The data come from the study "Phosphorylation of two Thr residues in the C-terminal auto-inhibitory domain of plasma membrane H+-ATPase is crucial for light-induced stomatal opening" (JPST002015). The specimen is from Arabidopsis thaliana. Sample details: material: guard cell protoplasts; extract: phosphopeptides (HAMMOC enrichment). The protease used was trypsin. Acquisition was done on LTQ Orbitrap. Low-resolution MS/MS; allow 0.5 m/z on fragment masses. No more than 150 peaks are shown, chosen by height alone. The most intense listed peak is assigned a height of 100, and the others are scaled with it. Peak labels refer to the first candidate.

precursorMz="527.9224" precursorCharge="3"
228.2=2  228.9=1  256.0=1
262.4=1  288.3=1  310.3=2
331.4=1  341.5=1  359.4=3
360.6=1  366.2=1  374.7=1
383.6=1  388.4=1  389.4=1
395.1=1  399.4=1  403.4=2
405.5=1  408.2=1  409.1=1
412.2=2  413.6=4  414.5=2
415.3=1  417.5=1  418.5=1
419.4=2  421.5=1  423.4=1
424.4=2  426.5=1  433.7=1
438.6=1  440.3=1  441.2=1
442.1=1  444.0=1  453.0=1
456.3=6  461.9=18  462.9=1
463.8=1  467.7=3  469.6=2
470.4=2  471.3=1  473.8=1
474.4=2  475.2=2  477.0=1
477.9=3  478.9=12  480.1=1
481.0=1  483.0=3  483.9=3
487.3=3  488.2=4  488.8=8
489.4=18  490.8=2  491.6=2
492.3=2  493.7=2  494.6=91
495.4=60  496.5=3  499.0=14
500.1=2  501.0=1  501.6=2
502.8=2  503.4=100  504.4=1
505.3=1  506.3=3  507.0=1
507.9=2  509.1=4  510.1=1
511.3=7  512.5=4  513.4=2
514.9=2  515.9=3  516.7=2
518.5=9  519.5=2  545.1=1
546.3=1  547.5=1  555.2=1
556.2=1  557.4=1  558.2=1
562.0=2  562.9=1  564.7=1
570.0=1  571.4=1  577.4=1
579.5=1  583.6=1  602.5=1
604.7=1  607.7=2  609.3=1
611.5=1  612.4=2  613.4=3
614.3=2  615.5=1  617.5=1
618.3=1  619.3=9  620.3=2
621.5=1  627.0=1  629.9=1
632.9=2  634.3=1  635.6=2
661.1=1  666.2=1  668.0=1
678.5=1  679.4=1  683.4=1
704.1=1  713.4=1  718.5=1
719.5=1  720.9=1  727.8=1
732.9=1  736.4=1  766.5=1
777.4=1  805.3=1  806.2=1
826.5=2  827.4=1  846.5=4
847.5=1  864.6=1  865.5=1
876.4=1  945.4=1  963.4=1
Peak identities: y4 at 456.3, y5 +Y at 619.3, y7²⁺ +SV at 403.4, y9²⁺ +PA at 487.3, b5-H3PO4 at 511.3
Assignment: RVSS(ph)VPASVYGHSR
Assignment confidence: 0.90
Other candidates: RVS(ph)SVPASVYGHSR (prob. 0.05)
PTMs: phosphorylation on S4; Elemental formula: C64H105N22O23P; Precursor error: -0.4 ppm; Matched intensity: 5%; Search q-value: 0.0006; Precursor neutral mass: 1580.745 Da